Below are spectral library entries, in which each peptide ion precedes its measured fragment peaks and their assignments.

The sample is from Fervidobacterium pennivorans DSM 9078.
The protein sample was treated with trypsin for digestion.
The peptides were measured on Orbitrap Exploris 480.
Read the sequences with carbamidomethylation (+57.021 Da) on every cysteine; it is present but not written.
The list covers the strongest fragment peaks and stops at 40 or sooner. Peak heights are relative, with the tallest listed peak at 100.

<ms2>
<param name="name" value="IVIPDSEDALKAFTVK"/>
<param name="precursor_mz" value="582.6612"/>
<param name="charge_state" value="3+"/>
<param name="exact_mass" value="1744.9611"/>
<mass_to_charge>185.16 226.54 213.16 711.37 710.87 226.57 147.11 213.09 767.91 662.34 129.10 474.25 130.09 1208.64 604.83 702.35 992.57 877.55 565.34 429.16 494.30 767.41 185.09 615.23 806.51 1324.68 383.21 491.90 187.14 835.43 545.20 246.18 342.04 136.08 214.68</mass_to_charge>
<i>100 100 96 88 75 47 30 23 20 20 18 17 17 16 16 16 15 14 13 13 13 13 11 11 10 10 9 8 8 8 8 8 7 7 7</i>
<ann>"a2" "" "b2" "y13^2 iso1" "y13^2" "" "y1" "internal PD" "y14^2 iso1" "y12^2" "y1-H2O" "y13^3" "y1-NH3" "y11" "y11^2" "y13-NH3^2" "y9" "y8" "y5" "internal PDSE" "y4" "y14^2" "internal PD-CO" "internal PDSEDA" "y7" "" "" "" "" "" "" "y2" "" "" ""</ann>
</ms2>
ID confidence: 99%

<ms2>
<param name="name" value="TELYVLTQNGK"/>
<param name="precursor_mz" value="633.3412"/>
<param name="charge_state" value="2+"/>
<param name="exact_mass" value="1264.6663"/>
<mass_to_charge>226.57 226.54 231.10 203.10 344.18 922.50 660.37 759.43 136.08 249.16 547.29 954.50 961.55 471.05 129.10 181.11 505.07 227.58 178.05</mass_to_charge>
<i>100 67 63 38 25 25 24 24 20 18 17 16 13 12 12 12 11 11 10</i>
<ann>"" "" "b2" "a2" "b3" "y8" "y6" "y7" "immonium Y" "" "y5" "" "" "" "y1-H2O" "" "" "" ""</ann>
</ms2>
ID confidence: 99%